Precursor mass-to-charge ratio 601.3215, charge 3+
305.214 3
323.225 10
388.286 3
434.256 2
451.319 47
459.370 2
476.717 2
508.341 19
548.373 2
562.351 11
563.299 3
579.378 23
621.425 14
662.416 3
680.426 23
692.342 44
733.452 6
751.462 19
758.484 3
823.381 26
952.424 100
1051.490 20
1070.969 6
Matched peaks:
305.214,whole tag
434.256,b1
451.319,y1
562.351,y2-NH3
563.299,b2
579.378,y2
662.416,y3-H2O
680.426,y3
692.342,b3
733.452,y4-H2O
751.462,y4
823.381,b4
952.424,b5
1051.490,b6
Possible sequences:
1. [TMTpro]-EEEMEVATQK[TMTpro]	99%
Modifications: a TMTpro tag on the N-terminus and a TMTpro tag on K10
Chemical formula: C64[13C]14H130N14[15N]4O27S
Mass error: +0.1 ppm
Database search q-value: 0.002
Protein match: Serine/threonine-protein kinase MRCK beta (CDC42BPB, Q9Y5S2)
Neutral mass: 1800.943 Da
Residues whose order the peaks leave open: none

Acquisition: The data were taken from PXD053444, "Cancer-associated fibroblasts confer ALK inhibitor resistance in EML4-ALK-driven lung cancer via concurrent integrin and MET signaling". Sample: Homo sapiens. Sample details: run type: fraction series; extract: whole proteome (no phospho-enrichment); tmt channels: vehicle (DMSO) or ALK inhibitor (AL1), monoculture or coculture with fibroblasts, 4 replicates each; fraction: 04. Digestion: trypsin. Recorded on Q Exactive.